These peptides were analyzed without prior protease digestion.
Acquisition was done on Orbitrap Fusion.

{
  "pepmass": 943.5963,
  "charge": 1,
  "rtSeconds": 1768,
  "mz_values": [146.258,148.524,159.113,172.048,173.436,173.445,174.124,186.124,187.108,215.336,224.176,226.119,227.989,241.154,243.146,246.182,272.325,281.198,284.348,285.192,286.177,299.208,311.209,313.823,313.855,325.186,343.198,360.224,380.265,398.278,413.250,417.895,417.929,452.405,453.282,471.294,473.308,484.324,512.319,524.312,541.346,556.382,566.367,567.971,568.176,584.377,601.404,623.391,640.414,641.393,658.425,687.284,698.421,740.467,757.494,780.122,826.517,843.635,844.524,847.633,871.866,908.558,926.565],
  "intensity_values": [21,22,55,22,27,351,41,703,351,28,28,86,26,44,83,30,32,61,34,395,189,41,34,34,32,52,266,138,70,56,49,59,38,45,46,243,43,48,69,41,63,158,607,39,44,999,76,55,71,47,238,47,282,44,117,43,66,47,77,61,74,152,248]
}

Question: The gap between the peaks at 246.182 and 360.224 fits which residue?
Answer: Here the gap is 114.042, a match for asparagine (N) with its residue mass of 114.043.

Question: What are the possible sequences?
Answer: SVVGKINKV
Assignment confidence: 0.99

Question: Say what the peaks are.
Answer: 159.113 [a2] | 186.124 [int. GK] | 187.108 [b2] | 243.146 [int. NK] | 246.182 [y2] | 285.192 [int. VGK] | 286.177 [b3] | 299.208 [int. GKI] | 325.186 [b4-H2O] | 343.198 [b4] | 360.224 [y3] | 398.278 [int. VGKI] | 413.250 [int. GKIN] | 453.282 [b5-H2O] | 471.294 [b5] | 473.308 [y4] | 484.324 [int. KINK] | 556.382 [a6] | 566.367 [b6-H2O] | 584.377 [b6] | 601.404 [y5] | 641.393 [y6-NH3] | 658.425 [y6] | 698.421 [b7] | 740.467 [y7-NH3] | 757.494 [y7] | 826.517 [b8] | 926.565 [precursor-NH3]

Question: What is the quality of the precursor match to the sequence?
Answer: That is an error of +3.0 ppm, since the calculated m/z is 943.5935.

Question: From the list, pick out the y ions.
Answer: y2, y3, y4, y5, y6 and y7.

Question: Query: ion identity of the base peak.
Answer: m/z 584.377: b6, the first 6 residues (SVVGKI), charge 1+.

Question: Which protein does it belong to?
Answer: Thrombospondin-3 (THBS3, P49746), residues 88 to 96.